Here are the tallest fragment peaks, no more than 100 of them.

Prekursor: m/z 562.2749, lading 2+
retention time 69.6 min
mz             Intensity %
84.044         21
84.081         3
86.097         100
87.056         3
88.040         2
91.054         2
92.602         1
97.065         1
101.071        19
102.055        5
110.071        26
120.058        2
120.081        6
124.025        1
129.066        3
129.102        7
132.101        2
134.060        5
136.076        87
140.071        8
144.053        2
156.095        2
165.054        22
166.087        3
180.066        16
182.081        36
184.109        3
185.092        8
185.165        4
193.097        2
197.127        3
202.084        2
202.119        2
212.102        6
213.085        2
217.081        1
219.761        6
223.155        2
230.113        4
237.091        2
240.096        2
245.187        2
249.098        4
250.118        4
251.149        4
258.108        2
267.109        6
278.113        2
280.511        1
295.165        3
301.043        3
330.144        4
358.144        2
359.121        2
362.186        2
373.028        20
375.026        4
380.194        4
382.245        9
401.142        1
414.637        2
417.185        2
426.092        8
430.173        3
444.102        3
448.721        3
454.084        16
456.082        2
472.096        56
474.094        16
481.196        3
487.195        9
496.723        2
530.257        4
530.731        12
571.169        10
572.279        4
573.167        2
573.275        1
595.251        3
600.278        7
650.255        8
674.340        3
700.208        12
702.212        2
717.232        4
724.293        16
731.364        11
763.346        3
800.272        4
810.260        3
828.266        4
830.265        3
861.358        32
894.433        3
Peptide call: QTYGYEHIL
How sure: 99%
Monoisotopic mass: 1122.5346 Da
Explained intensity: 49%
Bond coverage: 6 of 8
Taxon: Homo sapiens
Precursor neutral mass: 1122.535 Da
Stretches of unproven order: Q1-T2, Y5-E6
Peak identities: 132.101 is y1, 245.187 is y2, 382.245 is y3, 674.340 is y5, 731.364 is y6, 894.433 is y7, 230.113 is b2, 496.723 is b8 2+, 212.102 is b2-H2O, 213.085 is b2-NH3, 595.251 is b5-H2O, 724.293 is b6-H2O, 861.358 is b7-H2O, 101.071 is a1, 202.119 is a2, 223.155 is int(HI-CO), 249.098 is int(EH-H2O), 251.149 is int(HI), 267.109 is int(EH), 380.194 is int(EHI), 430.173 is int(YEH), 487.195 is int(GYEH), 84.044 is Imm-E-H2O, 86.097 is Imm-L/I, 102.055 is Imm-E, 110.071 is Imm-H, 136.076 is Imm-Y

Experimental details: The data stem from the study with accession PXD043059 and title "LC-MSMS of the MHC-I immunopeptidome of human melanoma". Sample source (organism): Homo sapiens. Conditions of this sample: extract: MHC class I immunoprecipitated peptides. These are peptides measured without any protease digest. The instrument in this experiment was orbitrap.